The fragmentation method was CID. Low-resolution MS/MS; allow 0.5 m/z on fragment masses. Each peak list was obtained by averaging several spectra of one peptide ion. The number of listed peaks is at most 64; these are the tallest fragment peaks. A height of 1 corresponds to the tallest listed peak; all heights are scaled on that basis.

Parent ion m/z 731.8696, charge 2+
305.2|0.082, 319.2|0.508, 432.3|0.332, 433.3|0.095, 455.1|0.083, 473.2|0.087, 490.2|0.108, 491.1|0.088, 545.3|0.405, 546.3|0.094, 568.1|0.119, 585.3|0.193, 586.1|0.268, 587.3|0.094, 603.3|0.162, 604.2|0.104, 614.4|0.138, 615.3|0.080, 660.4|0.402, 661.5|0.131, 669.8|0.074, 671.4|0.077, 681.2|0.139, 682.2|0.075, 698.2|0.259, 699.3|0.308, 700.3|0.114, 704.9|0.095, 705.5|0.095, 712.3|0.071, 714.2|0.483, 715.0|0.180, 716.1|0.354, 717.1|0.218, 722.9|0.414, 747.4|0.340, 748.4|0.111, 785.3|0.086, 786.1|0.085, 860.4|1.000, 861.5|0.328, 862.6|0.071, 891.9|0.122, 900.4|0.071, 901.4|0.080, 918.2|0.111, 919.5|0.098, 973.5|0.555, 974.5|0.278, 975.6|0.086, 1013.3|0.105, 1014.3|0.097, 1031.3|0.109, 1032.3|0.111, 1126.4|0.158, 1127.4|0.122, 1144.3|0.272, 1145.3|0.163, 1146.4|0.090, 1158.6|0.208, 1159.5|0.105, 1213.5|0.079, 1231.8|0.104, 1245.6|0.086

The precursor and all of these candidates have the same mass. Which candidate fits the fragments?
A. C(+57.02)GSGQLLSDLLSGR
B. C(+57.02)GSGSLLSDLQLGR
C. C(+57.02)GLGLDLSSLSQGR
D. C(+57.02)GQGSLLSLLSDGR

Select A (C(+57.02)GSGQLLSDLLSGR). Matched b and y fragment ions: 17 for A, 8 for B, 2 for C and 9 for D.

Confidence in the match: firm
Peak assignments: b3 (305.2), y3 (319.2), y4 (432.3), y4 13C (433.3), b5-NH3 (473.2), b5 (490.2), y5 (545.3), y5 13C (546.3), b6-H2O (585.3), b6-NH3 (586.1), b6 (603.3), y6 (660.4), y6 13C (661.5), b7-H2O (698.2), b7-NH3 (699.3), b7-NH3 13C (700.3), b7 (716.1), precursor-H2O^2 (722.9), y7 (747.4), y7 13C (748.4), b8-H2O (785.3), y8 (860.4), y8 13C (861.5), b9-H2O (900.4), b9-NH3 (901.4), b9 (918.2), y9 (973.5), y9 13C (974.5), b10-H2O (1013.3), b10 (1031.3), b11-H2O (1126.4), b11-H2O 13C (1127.4), y11 (1158.6), y11 13C (1159.5), b12-H2O (1213.5), y12 (1245.6)